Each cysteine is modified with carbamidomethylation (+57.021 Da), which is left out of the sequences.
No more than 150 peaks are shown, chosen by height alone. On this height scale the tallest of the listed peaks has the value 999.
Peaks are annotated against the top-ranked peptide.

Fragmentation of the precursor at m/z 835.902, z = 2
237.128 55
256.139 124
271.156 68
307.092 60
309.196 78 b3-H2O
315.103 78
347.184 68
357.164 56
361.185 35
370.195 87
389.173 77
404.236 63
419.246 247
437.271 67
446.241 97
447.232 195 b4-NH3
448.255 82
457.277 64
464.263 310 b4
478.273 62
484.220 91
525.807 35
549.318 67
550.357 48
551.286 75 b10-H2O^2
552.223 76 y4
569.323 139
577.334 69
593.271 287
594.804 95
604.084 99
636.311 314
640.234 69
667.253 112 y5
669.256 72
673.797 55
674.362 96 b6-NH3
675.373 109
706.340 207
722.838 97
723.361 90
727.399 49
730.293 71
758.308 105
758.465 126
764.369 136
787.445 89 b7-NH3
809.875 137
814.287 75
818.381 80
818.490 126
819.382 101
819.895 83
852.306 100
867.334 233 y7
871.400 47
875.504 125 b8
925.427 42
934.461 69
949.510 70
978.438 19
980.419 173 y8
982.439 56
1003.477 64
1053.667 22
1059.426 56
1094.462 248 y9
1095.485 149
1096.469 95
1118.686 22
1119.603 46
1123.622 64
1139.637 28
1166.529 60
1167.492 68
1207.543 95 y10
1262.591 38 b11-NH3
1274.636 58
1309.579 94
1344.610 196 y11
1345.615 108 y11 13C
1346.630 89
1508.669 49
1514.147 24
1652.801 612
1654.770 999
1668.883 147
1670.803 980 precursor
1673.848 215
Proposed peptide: QVVHLNLAEDCMNK, probability 99%
Modified residues: only the fixed ones | Molecular formula: C69H115N21O23S2 | Calculated monoisotopic mass: 1669.7916 Da | Intensity explained: 29% | Backbone bonds with an ion: 8 of 13 | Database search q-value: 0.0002 | Protein: Syntaxin-binding protein 3 (STXBP3, O00186) | Location: 344-357 | Protein's organism: Homo sapiens | Order not shown by the fragments: Q1-V3, C11-K14

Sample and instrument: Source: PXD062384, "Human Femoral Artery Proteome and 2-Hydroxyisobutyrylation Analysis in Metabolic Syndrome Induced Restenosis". organism=Homo sapiens. Peptides were generated by digestion with trypsin. Mass spectrometer used: timsTOF Pro. Fragment m/z values are singly charged equivalents where a charge could be assigned, and as recorded otherwise.